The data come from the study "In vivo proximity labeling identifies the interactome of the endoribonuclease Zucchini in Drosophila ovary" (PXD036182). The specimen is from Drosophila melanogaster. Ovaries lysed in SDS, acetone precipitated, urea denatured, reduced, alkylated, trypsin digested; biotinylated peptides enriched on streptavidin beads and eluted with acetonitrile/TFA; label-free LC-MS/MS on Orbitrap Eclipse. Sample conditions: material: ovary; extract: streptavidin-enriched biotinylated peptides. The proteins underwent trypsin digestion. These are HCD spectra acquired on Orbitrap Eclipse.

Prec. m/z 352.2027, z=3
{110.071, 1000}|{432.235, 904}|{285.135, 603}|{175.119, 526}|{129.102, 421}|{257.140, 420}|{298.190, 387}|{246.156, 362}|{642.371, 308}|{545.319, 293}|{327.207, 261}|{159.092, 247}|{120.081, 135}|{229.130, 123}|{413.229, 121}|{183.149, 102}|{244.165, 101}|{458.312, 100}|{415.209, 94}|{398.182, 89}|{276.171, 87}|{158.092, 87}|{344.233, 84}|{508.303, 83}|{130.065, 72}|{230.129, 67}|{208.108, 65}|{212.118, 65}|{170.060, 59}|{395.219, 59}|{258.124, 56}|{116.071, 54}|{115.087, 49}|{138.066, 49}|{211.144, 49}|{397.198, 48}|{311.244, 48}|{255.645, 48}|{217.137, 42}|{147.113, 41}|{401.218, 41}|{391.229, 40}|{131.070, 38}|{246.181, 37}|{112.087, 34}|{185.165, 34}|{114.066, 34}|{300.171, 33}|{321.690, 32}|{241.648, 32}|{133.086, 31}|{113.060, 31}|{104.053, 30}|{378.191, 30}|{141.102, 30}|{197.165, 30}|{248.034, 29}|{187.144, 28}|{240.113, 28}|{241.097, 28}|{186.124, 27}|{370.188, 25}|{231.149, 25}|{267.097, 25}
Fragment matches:
175.119  y1 +R
246.156  y2 +A
432.235  y3 +W
545.319  y4 +L
642.371  y5 +P
321.690  y5^2+
285.135  b2 +HF
413.229  b3 +K
255.645  b4^2+ +P
158.092  y1-NH3
229.130  y2-NH3
415.209  y3-NH3
208.108  y3-NH3^2+
395.219  b3-H2O
257.140  a2
183.149  internal PL-CO
211.144  internal PL
230.129  internal WA-CO
258.124  internal WA
276.171  internal FK
300.171  internal LW
110.071  Imm-H
112.087  Imm-R-NH3
120.081  Imm-F
159.092  Imm-W
Potential peptides:
1. HFKPLWAR (confidence 99%)
Modified residues: none | Chemical formula: C52H75N15O9 | Calculated mass: 1053.5872 Da | Mass error: -0.9 ppm | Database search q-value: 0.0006 | Order not fixed by the main ion series: H1-F2